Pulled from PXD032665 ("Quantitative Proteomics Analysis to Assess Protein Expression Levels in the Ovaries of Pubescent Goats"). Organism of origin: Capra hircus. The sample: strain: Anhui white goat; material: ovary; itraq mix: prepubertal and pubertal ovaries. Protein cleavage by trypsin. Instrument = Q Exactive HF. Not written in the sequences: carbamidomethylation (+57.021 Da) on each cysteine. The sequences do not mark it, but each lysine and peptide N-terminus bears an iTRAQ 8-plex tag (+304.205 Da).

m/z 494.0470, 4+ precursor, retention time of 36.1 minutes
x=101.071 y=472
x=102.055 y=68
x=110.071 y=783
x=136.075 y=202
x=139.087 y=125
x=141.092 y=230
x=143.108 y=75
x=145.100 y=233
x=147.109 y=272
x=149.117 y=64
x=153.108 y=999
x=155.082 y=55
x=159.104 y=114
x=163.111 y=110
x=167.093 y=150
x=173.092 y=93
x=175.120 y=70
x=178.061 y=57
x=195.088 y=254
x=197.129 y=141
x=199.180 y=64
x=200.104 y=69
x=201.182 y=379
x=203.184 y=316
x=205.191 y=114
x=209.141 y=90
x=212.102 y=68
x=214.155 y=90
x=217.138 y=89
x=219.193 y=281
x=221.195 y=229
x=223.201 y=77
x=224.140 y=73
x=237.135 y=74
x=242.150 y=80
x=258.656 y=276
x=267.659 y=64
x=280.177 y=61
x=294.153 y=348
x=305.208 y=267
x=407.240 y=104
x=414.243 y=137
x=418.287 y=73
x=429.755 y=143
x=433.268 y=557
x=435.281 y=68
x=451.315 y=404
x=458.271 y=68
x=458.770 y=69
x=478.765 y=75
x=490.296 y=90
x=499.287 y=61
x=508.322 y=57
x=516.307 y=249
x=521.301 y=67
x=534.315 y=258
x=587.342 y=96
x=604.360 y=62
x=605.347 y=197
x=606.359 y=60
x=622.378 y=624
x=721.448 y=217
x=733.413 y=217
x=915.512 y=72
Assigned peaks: y1 +K 451.315, y3 +GN 622.378, y4 +V 721.448, y5^2+ +H 429.755, b1 +Q 433.268, b2 +T 534.315, b3 +A 605.347, b4 +Q 733.413, y7-NH3^2+ 499.287, b2-H2O 516.307, b3-H2O 587.342, int. VGH 294.153, int. IVGH 407.240, Imm-Q 101.071, Imm-H 110.071, cleaved tag 305.208
Likeliest peptide: QTAQLIVGHVGNK - 99%
PTMs: only the fixed ones; Molecular formula: C73[13C]14H149N25[15N]2O24; Theoretical neutral mass: 1972.1679 Da; Precursor error: -4.6 ppm; Intensity explained: 43%; Protein: Family with sequence similarity 120 member C (FAM120C, A0A452ELS4); Residues: 192-204; Organism: Capra hircus; Measured neutral mass: 1972.159 Da; Residues the ladder does not order: L5-G8, G11-N12